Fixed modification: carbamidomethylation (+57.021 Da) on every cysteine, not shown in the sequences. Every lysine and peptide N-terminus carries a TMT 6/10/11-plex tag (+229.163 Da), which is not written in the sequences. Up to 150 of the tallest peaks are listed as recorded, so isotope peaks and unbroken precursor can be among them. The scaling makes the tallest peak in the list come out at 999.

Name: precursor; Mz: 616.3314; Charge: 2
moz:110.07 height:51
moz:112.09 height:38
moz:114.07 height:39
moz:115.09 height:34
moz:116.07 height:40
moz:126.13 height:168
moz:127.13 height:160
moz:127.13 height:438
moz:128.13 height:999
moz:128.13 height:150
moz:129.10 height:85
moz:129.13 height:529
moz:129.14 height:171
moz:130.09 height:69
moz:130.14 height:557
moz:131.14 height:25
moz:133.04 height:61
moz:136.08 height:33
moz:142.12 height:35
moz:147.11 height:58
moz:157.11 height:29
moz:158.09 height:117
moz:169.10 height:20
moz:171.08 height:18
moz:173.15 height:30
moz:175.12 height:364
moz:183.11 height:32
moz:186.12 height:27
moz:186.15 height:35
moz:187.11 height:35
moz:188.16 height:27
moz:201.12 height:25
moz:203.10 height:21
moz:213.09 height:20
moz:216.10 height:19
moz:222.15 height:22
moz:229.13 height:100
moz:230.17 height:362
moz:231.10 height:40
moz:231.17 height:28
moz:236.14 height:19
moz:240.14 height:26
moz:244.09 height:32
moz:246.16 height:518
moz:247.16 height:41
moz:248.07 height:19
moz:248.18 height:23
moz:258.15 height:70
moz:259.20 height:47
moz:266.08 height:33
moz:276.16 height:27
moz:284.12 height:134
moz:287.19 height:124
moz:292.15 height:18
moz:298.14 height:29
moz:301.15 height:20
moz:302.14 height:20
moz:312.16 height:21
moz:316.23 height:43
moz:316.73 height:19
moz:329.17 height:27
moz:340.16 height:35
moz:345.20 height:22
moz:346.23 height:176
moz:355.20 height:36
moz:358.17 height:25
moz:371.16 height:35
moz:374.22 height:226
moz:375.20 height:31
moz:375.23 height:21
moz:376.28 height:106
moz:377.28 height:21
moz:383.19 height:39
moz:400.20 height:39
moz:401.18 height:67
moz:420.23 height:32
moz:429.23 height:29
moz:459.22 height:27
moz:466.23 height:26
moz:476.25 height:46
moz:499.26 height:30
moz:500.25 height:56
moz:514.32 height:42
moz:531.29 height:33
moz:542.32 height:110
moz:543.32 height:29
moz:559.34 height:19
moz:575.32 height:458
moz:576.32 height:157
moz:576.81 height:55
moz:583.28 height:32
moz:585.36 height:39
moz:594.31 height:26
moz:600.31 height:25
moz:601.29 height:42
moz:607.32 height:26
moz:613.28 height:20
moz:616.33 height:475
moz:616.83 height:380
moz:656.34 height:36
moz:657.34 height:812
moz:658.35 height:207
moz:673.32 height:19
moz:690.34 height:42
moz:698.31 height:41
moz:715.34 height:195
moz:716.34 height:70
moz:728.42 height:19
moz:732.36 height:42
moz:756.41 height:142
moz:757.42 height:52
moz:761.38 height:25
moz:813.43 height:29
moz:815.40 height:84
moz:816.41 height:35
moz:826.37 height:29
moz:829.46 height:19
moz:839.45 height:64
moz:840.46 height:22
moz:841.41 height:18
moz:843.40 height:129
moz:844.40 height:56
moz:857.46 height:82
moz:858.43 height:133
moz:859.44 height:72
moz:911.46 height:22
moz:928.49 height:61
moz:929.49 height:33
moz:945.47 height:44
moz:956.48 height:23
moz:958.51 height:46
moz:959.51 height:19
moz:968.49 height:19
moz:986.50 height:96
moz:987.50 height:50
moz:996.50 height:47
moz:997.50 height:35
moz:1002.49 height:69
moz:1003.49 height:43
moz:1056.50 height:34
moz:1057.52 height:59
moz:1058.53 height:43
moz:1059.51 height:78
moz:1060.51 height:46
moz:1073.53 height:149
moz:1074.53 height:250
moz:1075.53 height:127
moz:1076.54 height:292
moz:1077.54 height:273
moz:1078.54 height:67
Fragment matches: immonium R-NH3 at 112.09; reporter at 126.13; reporter at 127.13; reporter at 127.13; reporter at 128.13; reporter at 128.13; reporter at 129.13; reporter at 129.14; reporter at 130.14; reporter at 131.14; y1-H2O at 157.11; y1-NH3 at 158.09; internal PA at 169.10; y1 at 175.12; internal VT-H2O at 183.11; internal VT at 201.12; internal TE-CO at 203.10; internal TE-H2O at 213.09; y2-NH3 at 229.13; whole tag at 230.17; internal TE at 231.10; whole tag+i at 231.17; y2 at 246.16; y2+i at 247.16; a1 at 259.20; internal PAN[+0.9840] at 284.12; b1 at 287.19; internal TEA at 302.14; a2 at 346.23; y3-NH3 at 358.17; internal SPAN[+0.9840] at 371.16; b2 at 374.22; y3 at 375.20; b2+i at 375.23; internal PAN[+0.9840]V at 383.19; y4-NH3 at 459.22; y4 at 476.25; a4 at 514.32; b4 at 542.32; b4+i at 543.32; y5 at 575.32; y5+i at 576.32; parent-H2O(2+) at 607.32; internal PAN[+0.9840]VTE at 613.28; parent(2+) at 616.33; parent(2+)+i at 616.83; b5 at 657.34; b5+i at 658.35; y6-NH3 at 673.32; y6 at 690.34; a6 at 728.42; b6 at 756.41; b6+i at 757.42; y7 at 761.38; a7 at 829.46; b7-H2O at 839.45; b7-H2O+i at 840.46; y8-NH3 at 841.41; b7 at 857.46; y8 at 858.43; y8+i at 859.44; y9 at 945.47; a8 at 958.51; a8+i at 959.51; b8-H2O at 968.49; b8 at 986.50; b8+i at 987.50
Suggested sequence: GSPAN[+0.9840]VTEAR
Probability correct: 0.99
Modified residues: deamidation on N5 | Formula: C48[13C]4H87N14[15N]O19 | Calculated monoisotopic mass: 1230.6407 Da | Precursor mass error: +6.1 ppm | Protein match: Phospholipid phosphatase 2 (Plpp2, Q9DAX2) | Position in protein: 151-160 | Observed mass: 1230.648 Da | Stretches of unproven order: none

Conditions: The sample analysed here came from Mus musculus. Recorded for this sample: strain: C57BL/6J; material: pancreatic islets.